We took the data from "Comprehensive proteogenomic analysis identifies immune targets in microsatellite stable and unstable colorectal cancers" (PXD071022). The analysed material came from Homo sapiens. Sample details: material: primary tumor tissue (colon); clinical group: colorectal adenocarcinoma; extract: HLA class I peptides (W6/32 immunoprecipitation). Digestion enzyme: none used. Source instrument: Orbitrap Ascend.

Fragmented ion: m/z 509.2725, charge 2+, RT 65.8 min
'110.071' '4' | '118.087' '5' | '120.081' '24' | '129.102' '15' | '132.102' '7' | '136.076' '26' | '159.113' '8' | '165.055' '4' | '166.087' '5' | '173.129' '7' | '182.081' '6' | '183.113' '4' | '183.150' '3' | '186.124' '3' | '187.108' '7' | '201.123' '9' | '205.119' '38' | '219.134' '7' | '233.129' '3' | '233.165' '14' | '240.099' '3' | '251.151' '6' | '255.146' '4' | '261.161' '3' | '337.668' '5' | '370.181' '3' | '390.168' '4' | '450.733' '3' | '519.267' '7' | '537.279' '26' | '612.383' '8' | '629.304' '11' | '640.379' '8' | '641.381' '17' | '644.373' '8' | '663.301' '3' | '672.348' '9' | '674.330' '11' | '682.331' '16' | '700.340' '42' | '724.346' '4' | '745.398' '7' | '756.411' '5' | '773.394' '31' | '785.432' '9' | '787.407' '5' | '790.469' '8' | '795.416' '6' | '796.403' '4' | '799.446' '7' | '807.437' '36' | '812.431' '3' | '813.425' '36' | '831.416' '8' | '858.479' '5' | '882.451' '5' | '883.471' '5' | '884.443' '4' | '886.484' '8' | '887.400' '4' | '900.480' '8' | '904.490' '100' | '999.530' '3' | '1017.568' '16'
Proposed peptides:
1) HLANTYISV (very strong)
Modifications: none
Theoretical neutral mass: 1016.5291 Da
Precursor error: +1.3 ppm
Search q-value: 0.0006
Protein match: Gamma-adducin (ADD3, Q9UEY8)
Location: 155-163
Fragment matches:
700.340  b6
205.119  y2
813.425  b7
136.076  imm(Y)
537.279  b5
682.331  b6-H2O
785.432  a7
672.348  a6
519.267  b5-H2O
187.108  y2-H2O
251.151  b2
795.416  b7-H2O
882.451  b8-H2O
118.087  y1
110.071  imm(H)
796.403  b7-NH3
450.733  b8(2+)